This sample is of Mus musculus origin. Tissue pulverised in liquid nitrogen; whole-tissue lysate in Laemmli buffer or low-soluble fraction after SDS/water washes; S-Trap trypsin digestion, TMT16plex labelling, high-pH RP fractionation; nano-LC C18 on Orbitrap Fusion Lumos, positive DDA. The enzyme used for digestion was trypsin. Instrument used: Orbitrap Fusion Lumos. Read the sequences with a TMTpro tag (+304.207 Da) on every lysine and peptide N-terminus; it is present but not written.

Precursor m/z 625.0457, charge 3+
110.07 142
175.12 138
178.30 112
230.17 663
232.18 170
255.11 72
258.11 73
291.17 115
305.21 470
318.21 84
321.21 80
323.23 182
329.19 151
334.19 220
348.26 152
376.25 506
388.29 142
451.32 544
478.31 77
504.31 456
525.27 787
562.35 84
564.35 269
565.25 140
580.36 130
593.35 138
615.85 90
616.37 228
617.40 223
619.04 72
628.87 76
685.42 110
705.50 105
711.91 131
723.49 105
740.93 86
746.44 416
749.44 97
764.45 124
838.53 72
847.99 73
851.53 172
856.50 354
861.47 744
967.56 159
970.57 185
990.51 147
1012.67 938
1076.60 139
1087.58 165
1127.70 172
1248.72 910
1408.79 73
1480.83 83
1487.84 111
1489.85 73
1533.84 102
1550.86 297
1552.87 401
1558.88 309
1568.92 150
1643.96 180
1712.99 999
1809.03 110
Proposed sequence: AQLEN[+0.9840]EKK
Reliability: 0.99
Competing matches: -
Theoretical neutral mass: 1872.1138 Da | Mass error: +0.8 ppm | Share of listed intensity explained: 37% | Bond coverage: 7 of 7 | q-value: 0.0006 | Source protein: Radixin (Rdx, P26043)
Peak labels:
305.21  intact tag
348.26  a1+
376.25  b1+
451.32  y1+
504.31  b2+
564.35  y4++
617.40  b3+
619.04  parent-H2O+++
628.87  y5++
685.42  y6++
711.91  b7++
740.93  y7-NH3++
746.44  b4+
749.44  y7++
861.47  b5+
990.51  b6+
1012.67  y3+
1127.70  y4+